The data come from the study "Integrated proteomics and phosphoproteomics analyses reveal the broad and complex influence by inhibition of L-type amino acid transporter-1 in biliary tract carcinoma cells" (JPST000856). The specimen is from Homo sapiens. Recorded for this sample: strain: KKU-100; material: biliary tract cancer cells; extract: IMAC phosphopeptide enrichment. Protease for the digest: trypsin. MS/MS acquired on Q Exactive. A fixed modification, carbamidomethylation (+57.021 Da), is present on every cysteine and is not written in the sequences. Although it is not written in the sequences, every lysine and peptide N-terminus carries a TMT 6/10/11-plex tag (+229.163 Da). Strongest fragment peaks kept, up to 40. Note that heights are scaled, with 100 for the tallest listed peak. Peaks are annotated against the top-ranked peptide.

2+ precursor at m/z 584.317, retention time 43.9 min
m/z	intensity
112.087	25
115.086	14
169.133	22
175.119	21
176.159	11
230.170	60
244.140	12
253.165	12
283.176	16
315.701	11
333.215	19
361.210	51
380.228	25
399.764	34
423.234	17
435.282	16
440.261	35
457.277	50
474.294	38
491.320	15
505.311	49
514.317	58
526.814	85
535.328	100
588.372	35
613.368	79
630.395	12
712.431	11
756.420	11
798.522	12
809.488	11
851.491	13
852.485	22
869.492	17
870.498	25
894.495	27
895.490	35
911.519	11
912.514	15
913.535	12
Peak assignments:
- y1, 175.12
- b1, 361.21
- b2, 474.29
- b3, 630.40
- y2-H3PO4, 244.14
- y4-H3PO4, 440.26
- b3-NH3, 613.37
- b5-NH3, 809.49
- a1, 333.22
- precursor-H3PO4(2+), 535.33
- imm R-NH3, 112.09
- tag ion, 230.17
Possible identities: {"MLRPVS[+79.9663]R": "99%"}
PTMs: phosphorylation on S6 | Chemical formula: C44[13C]4H88N14[15N]O14PS | Matched intensity: 40% | Bonds covered: 4 of 6 | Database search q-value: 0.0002 | From protein: F-actin-uncapping protein LRRC16A (CARMIL1, Q5VZK9) | Residues whose order the peaks leave open: P4-S6